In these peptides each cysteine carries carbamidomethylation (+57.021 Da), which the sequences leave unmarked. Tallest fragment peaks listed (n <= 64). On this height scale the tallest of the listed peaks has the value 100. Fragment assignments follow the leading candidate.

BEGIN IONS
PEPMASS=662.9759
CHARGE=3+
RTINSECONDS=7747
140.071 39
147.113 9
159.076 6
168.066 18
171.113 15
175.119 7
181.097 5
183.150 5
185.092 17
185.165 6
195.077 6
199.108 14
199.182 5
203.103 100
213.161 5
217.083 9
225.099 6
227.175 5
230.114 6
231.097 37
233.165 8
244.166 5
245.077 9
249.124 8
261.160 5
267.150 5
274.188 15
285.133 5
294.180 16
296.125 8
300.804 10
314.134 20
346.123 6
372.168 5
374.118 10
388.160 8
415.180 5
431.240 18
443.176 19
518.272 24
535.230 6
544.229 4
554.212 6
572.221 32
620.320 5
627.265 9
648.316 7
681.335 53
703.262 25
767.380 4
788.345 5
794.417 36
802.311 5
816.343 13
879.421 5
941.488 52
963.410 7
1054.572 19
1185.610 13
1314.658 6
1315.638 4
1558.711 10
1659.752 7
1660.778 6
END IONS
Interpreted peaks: y1 147.113, int(PT-CO) 171.113, int(PT-H2O) 181.097, int(PT) 199.108, a2 203.103, int(TD) 217.083, int(SH) 225.099, b2 231.097, int(LF-CO) 233.165, int(DE) 245.077, int(LF) 261.160, int(HF) 285.133, y2 294.180, int(PTD-H2O) 296.125, int(PTD) 314.134, int(TDE) 346.123, int(SHF) 372.168, int(DEE) 374.118, int(YSH) 388.160, y3 431.240, int(Q(+0.98)PTD) 443.176, y4 518.272, int(YSHF) 535.230, b5 544.229, int(PTDEE) 572.221, y5 681.335, int(PTDEEM) 703.262, y6 794.417, b7 802.311, y7 941.488, y8 1054.572, y9 1185.610, y10 1314.658, y12 1558.711, y13 1659.752
Match: TQ(+0.98)PTDEEMLFIYSHFK [strong, 95%]
Mass error: -1.1 ppm
Bond coverage: 14 of 15
From protein: Acyl-CoA-binding protein (Dbi, P11030)
Location: 18-33
Organism: Rattus norvegicus
Precursor neutral mass: 1985.906 Da
Residues the ladder does not order: T1-Q2

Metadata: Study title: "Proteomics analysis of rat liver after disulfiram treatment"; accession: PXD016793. The specimen is from Rattus norvegicus. The sample: strain: Sprague-Dawley; material: liver; treatment: none (standard diet alone); dose: 0 mg/kg body weight; medium: standard diet; time: 12 weeks. Proteolysis: trypsin. The instrument in this experiment was Q Exactive; ions were fragmented by HCD.